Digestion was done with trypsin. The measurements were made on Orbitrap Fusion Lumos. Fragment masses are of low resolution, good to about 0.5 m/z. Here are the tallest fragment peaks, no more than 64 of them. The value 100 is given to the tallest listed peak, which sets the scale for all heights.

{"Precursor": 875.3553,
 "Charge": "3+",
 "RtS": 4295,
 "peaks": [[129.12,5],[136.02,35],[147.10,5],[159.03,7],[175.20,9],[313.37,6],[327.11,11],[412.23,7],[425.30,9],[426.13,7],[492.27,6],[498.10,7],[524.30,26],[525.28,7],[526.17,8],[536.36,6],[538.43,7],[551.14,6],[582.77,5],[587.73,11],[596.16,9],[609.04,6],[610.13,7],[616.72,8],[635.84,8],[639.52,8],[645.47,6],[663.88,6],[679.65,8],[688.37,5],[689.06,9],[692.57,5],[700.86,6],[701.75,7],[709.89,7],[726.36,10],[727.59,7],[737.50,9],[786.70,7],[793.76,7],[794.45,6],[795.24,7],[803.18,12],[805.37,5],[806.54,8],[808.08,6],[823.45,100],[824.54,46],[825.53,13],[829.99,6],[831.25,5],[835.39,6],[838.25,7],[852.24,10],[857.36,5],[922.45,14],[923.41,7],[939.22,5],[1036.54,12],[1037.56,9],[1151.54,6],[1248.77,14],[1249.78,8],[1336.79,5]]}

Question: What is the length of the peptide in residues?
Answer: Residues: 23.

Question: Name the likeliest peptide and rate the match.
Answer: DADSHS[+79.9663]DNDHDSPDNVPSDVHLR
Confidence: 85%
Other possibilities: DADS[+79.9663]HSDNDHDSPDNVPSDVHLR - 15%
Too few site-determining ions to place the modification firmly.

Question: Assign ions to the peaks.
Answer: {"a2+": 159.03, "y1+": 175.20, "y3+": 425.30, "y4+": 524.30, "y4+ 13C": 525.28, "b5+": 526.17, "b10++": 587.73, "b11-H3PO4++": 596.16, "y5+": 639.52, "b11++": 645.47, "b13-H3PO4++": 688.37, "b12++": 689.06, "y6+": 726.36, "b13++": 737.50, "y14++": 794.45, "b15-H3PO4++": 803.18, "y7-H2O+": 805.37, "y7-NH3+": 806.54, "y7+": 823.45, "y7+ 13C": 824.54, "y8+": 922.45, "y8+ 13C": 923.41, "b9-H3PO4+": 939.22, "y9+": 1036.54, "y9+ 13C": 1037.56, "y10+": 1151.54, "y11+": 1248.77, "y11+ 13C": 1249.78}

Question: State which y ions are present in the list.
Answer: y1, y3, y4, y5, y6, y7, y8, y9, y10, y11 and y14.

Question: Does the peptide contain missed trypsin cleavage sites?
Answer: No, none.

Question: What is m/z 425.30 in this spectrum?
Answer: The peak at m/z 425.30 is y3+: the last 3 residues (HLR), charge 1+.

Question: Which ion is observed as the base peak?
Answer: m/z 823.45 is y7+: the last 7 residues (PSDVHLR), charge 1+.